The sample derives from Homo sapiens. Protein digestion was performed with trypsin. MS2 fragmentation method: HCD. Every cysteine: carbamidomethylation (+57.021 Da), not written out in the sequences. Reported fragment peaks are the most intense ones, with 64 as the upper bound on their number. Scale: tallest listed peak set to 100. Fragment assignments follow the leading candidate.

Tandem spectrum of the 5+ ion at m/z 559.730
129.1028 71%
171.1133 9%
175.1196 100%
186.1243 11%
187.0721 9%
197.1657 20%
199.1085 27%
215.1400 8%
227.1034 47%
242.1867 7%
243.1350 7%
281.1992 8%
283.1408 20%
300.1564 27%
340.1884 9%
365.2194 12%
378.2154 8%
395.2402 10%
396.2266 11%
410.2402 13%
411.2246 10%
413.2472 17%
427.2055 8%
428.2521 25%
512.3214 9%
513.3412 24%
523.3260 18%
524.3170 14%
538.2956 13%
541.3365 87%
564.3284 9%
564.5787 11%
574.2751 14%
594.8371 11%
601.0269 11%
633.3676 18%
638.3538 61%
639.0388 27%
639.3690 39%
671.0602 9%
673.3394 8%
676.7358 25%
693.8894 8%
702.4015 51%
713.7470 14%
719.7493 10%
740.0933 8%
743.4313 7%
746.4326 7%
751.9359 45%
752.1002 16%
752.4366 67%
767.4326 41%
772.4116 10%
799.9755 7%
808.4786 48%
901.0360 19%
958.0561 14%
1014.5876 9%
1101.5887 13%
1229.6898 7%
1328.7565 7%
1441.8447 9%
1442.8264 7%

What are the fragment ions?
175.1196	y1 +R
427.2055	y3 +HD
574.2751	y4 +F
673.3394	y5 +V
772.4116	y6 +V
538.2956	y8 2+ +FR
594.8371	y9 2+ +I
638.3538	y10 2+ +S
702.4015	y11 2+ +K
751.9359	y12 2+ +V
808.4786	y13 2+ +L
901.0360	y15 2+ +GK
601.0269	y15 3+
958.0561	y16 2+ +N
639.0388	y16 3+
676.7358	y17 3+ +I
719.7493	y18 3+ +E
752.1002	y19 3+ +P
242.1867	b2 +KL
428.2521	b4 +GE
541.3365	b5 +L
767.4326	b7 +PE
693.8894	y11-NH3 2+
281.1992	b3-H2O
410.2402	b4-H2O
411.2246	b4-NH3
523.3260	b5-H2O
513.3412	a5
171.1133	LG internal
186.1243	GK internal
187.0721	GE internal
199.1085	PE-CO internal
215.1400	EL-CO internal
227.1034	PE internal
243.1350	EL internal
300.1564	LGE internal
340.1884	ELP internal
639.3690	y16 3+ 13C
752.4366	y12 2+ 13C

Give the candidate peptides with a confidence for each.
#1 KLGELPEINGKLVKSIFRVVFHDR 99%

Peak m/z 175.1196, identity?
What appears at m/z 175.1196 is y1, namely the last residue (R), charge 1+.

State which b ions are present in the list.
b2, b4, b5 and b7.

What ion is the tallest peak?
Identity of m/z 175.1196: y1 - the last residue (R), charge 1+.